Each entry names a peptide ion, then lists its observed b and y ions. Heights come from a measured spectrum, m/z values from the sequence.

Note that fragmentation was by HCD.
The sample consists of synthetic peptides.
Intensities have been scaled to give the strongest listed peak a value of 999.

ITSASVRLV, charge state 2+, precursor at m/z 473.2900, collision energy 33
731.441|999(y7)  832.489|420(y8)  573.372|260(y5)  644.409|210(y6)  215.139|170(b2)  486.340|60(y4)
387.271|40(y3)  715.410|10(b7)

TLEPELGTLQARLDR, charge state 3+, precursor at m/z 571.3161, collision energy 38
684.883|999(y12^2+)  571.836|470(y10^2+)  215.139|390(b2)  515.294|370(y9^2+)  175.119|320(y1)  636.357|270(y11^2+)
749.405|170(y13^2+)  486.783|50(y8^2+)  344.182|40(b3)  403.230|30(y3)  436.259|30(y7^2+)  290.146|20(y2)
1029.580|20(y9)  379.717|10(y6^2+)  805.947|10(y14^2+)

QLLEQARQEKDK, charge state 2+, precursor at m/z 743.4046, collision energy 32
670.352|999(b11^2+)  242.150|874(b2)  262.140|874(y2)  1244.659|874(y10)  1131.575|812(y9)  679.375|624(y11^2+)
1002.533|624(y8)  622.833|562(y10^2+)  874.474|500(y7)  1224.670|500(b10)  390.235|437(y3)  147.113|375(y1)
355.234|375(b3)  1096.575|375(b9)

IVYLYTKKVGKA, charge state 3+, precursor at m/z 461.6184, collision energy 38
894.541|999(y8)  731.477|859(y7)  447.774|779(y8^2+)  502.335|679(y5)  504.316|519(y9^2+)  630.430|519(y6)
585.848|509(y10^2+)  213.160|490(b2)  275.171|360(y3)  374.240|340(y4)  1007.625|290(y9)  218.150|190(y2)
366.242|190(y7^2+)  376.223|190(b3)  635.382|120(y11^2+)  315.719|40(y6^2+)  1170.688|30(y10)

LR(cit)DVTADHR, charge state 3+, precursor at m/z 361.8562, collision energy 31
312.178|999(y2)  599.290|350(y5)  175.119|180(y1)  498.242|180(y4)  300.148|150(y5^2+)  427.205|110(y3)
156.593|50(y2^2+)  349.683|50(y6^2+)  249.625|40(y4^2+)  386.203|40(b3)  407.196|40(y7^2+)  698.358|40(y6)
214.106|30(y3^2+)  271.176|30(b2)  813.385|30(y7)

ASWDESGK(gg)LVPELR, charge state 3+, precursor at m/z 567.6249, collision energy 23
514.298|999(y4)  771.899|210(y12^2+)  257.653|140(y4^2+)  1088.501|140(b9)  544.754|100(b9^2+)  613.367|100(y5)
594.288|90(b10^2+)  678.859|90(y11^2+)  726.451|70(y6)  159.076|60(b2)  815.415|50(y13^2+)  288.203|40(y2)
589.225|40(b5)  975.417|40(b8)  307.187|30(y5^2+)  460.183|30(b4)  1187.569|30(b10)  488.212|20(b8^2+)
513.309|20(y8^2+)  621.346|20(y10^2+)  676.257|20(b6)  417.246|10(y3)  763.878|10(b13^2+)

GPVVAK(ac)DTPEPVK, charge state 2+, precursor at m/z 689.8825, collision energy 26
1026.547|999(y9)  1125.615|659(y10)  254.150|500(b3)  955.509|470(y8)  785.404|320(y7)  155.081|270(b2)
343.234|240(y3)  353.218|200(b4)  569.329|200(y5)  563.311|170(y10^2+)  670.377|170(y6)  424.255|150(b5)
594.361|140(b6)  1036.531|120(b10)  1224.683|100(y11)  147.113|80(y1)  810.436|80(b8)  709.388|70(b7)
1232.652|60(b12)  661.372|50(y12^2+)  513.777|40(y9^2+)  478.258|20(y8^2+)  612.845|20(y11^2+)

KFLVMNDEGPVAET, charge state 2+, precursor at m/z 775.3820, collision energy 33
1034.498|999(b9)  488.323|455(b4)  566.279|392(b10^2+)  120.066|354(y1)  1230.619|278(b11)  389.255|240(b3)
619.364|228(b5)  848.433|202(b7)  977.476|190(b8)  249.108|152(y2)  320.145|126(y3)  1301.656|126(b12)
516.266|114(y5)  276.171|101(b2)  517.752|101(b9^2+)  573.288|76(y6)  1131.550|63(b10)  489.242|38(b8^2+)
615.813|38(b11^2+)  651.332|25(b12^2+)  702.330|25(y7)  715.853|13(b13^2+)